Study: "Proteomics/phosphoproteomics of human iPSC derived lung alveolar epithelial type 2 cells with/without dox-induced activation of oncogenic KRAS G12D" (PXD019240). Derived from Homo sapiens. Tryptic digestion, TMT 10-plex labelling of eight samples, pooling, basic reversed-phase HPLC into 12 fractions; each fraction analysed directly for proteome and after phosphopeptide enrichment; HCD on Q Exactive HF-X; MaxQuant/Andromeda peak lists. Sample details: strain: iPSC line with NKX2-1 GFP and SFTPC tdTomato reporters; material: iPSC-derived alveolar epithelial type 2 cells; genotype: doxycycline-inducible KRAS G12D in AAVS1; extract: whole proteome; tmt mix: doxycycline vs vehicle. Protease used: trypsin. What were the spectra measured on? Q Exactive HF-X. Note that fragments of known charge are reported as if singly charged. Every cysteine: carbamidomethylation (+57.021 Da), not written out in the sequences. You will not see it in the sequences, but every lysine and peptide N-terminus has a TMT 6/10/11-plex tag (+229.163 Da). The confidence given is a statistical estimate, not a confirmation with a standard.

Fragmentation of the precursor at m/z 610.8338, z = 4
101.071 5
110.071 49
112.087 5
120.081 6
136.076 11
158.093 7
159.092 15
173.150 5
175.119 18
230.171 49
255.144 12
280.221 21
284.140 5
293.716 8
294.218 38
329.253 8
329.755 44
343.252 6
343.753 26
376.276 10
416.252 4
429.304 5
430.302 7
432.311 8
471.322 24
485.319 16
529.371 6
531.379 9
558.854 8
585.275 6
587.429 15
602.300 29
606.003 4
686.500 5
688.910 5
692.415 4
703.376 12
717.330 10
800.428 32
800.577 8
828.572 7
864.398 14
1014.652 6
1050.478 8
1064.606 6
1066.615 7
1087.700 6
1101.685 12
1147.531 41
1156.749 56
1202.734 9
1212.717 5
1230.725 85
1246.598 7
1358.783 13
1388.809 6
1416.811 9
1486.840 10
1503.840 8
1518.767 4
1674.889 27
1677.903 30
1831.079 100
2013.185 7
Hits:
1. KAGIWSEWSHPTAASTPR, very strong
Elemental formula: C105[13C]8H172N28[15N]2O30
Calculated mass: 2439.3065 Da
Precursor error: -0.2 ppm
Intensity explained: 39%
Protein's organism: Homo sapiens
Measured neutral mass: 2439.306 Da
Order not shown by the fragments: A2-I4, T12-P17
Assigned peaks: 110.07: immonium H; 112.09: immonium R-NH3; 158.09: y1-NH3+; 159.09: immonium W; 175.12: y1+; 230.17: tag ion; 255.14: y2-NH3+; 294.22: b1++; 587.43: b1+; 703.38: y7+; 800.43: y8+; 800.58: a4+; 828.57: b4+; 1014.65: b5+; 1101.69: b6+; 1202.73: a7+; 1212.72: b7-H2O+; 1230.73: b7+; 1388.81: a8+; 1416.81: b8+; 1503.84: b9+